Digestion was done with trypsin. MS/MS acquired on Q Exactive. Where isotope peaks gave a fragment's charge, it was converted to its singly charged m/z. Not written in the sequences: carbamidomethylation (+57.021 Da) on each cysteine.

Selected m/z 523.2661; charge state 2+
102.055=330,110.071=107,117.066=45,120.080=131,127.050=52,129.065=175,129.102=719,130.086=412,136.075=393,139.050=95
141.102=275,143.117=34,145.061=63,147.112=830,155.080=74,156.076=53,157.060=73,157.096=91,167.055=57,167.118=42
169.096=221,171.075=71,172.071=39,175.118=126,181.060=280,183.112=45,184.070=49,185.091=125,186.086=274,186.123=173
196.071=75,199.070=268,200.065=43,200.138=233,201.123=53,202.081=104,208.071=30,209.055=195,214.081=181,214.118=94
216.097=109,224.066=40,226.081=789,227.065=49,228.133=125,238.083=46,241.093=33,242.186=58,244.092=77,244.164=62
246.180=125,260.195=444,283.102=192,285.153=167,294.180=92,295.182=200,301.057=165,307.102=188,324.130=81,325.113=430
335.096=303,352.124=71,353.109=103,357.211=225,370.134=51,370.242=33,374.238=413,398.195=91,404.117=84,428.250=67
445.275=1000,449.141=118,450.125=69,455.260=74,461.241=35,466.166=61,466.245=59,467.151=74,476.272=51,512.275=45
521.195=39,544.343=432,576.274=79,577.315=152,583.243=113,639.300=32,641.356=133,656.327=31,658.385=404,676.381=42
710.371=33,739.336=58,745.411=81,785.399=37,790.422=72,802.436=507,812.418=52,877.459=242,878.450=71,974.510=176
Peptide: ENGSNVANLK [almost certain, 99%]
Modified residues: none
Molecular formula: C42H72N14O17
Theoretical neutral mass: 1044.5200 Da
Error: -2.2 ppm
Matched intensity: 55%
Order not shown by the fragments: E1-N2
Peak annotations: 102.055 a1, 117.066 GS-CO internal, 127.050 GS-H2O internal, 129.102 y1-H2O, 130.086 y1-NH3, 145.061 GS internal, 147.112 y1, 172.071 NG internal, 184.070 SN-H2O internal, 186.086 AN internal, 186.123 NV-CO internal, 200.138 NL-CO internal, 202.081 SN internal, 214.118 NV internal, 216.097 a2, 226.081 b2-H2O, 227.065 b2-NH3, 228.133 NL internal, 242.186 y2-H2O, 244.092 b2, 260.195 y2, 283.102 b3-H2O, 285.153 NVA internal, 357.211 y3-NH3, 370.134 b4-H2O, 374.238 y3, 428.250 y4-NH3, 445.275 y4, 544.343 y5, 583.243 b6-H2O, 641.356 y6-NH3, 658.385 y6, 745.411 y7, 802.436 y8